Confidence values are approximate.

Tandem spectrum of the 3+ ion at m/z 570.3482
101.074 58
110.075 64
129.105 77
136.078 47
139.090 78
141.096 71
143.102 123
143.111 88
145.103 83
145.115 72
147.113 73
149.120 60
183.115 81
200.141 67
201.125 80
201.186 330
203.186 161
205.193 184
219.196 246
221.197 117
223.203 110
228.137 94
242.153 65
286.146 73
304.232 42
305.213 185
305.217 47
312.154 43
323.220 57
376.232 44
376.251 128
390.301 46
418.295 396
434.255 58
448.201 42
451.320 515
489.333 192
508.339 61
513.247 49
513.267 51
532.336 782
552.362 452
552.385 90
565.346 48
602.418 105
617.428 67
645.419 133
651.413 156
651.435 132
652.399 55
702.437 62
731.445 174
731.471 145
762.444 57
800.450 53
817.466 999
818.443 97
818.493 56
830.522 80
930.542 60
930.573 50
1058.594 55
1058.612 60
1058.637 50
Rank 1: [iTRAQ8plex]-LNIGDLQVTK[iTRAQ8plex] (confidence 99%)
Mods: an iTRAQ 8-plex tag on the N-terminus and an iTRAQ 8-plex tag on K10
Monoisotopic mass: 1708.0344 Da
Precursor error: -6.8 ppm
Matched intensity: 47%
Backbone bonds with an ion: 9 of 9
Source protein: 26S proteasome non-ATPase regulatory subunit 13 (PSMD13, A0ABI7W4U7)
Protein positions: 123-132
Organism: Felis catus
Order taken from the database: none
Identified fragments:
ion	m/z
cleaved tag	305.213
a1	390.301
b1	418.295
y1	451.320
b2	532.336
y2	552.362
a3	617.428
b3	645.419
y3	651.435
b4	702.437
b5-NH3	800.450
b5	817.466
b6	930.542
b7	1058.612

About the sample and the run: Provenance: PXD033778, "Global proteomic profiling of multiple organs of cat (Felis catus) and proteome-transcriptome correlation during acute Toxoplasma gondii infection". The biological material was derived from Felis catus. Sample conditions: time: 7 days post-infection. Protease for the digest: trypsin. Acquisition was done on TripleTOF 5600.